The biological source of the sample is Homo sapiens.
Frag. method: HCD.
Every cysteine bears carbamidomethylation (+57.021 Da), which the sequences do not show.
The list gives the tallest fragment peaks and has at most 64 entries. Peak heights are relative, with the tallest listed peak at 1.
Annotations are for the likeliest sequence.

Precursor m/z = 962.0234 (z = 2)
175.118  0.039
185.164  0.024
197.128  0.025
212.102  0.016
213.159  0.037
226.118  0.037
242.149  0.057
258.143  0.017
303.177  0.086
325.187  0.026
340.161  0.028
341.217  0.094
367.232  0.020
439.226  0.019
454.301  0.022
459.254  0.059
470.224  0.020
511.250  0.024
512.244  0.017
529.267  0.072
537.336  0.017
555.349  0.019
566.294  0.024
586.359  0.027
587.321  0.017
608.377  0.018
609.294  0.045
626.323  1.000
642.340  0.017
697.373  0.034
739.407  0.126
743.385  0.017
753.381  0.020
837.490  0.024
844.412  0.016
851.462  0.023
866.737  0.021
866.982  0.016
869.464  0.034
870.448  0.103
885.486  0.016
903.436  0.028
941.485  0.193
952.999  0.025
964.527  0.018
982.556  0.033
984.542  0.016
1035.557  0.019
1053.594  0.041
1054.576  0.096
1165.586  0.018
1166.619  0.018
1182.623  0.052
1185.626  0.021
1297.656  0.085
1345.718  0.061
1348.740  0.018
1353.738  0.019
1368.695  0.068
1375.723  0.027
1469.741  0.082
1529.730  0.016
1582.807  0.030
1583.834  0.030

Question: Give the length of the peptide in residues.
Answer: The peptide is 17 residues long.

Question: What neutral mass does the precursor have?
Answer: 1922.032 Da, from (m/z − 1.00728) × 2.

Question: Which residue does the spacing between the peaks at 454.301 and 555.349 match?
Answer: The peaks are 101.048 apart, matching threonine (T) with residue mass 101.048.

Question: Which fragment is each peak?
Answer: 175.118 y1, 185.164 a2, 213.159 b2, 242.149 int LQ, 303.177 y2, 341.217 b3, 454.301 b4, 512.244 y4-NH3, 529.267 y4, 537.336 b5-H2O, 555.349 b5, 608.377 b6-H2O, 609.294 y5-NH3, 626.323 y5, 739.407 y6, 851.462 b8-H2O, 869.464 b8, 870.448 y7, 941.485 y8, 982.556 b9, 1053.594 b10, 1054.576 y9, 1166.619 b11-H2O, 1182.623 y10, 1297.656 y11, 1368.695 y12, 1469.741 y13, 1582.807 y14

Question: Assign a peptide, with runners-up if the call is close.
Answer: VLQLTADQIAMLPPEQR
ID confidence: very strong, 99%

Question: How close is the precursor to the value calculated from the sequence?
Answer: The calculated m/z equals 962.0220; accordingly, the error equals +1.4 ppm.

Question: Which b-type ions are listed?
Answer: b2, b3, b4, b5, b8, b9 and b10.

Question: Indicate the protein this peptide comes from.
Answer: Cleavage stimulation factor subunit 2 (CSTF2, P33240), residues 544 to 560; it is shared, with other genes numbering 1.

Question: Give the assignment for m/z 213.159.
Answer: m/z 213.159, ion b2, the first 2 residues (VL), charge 1+.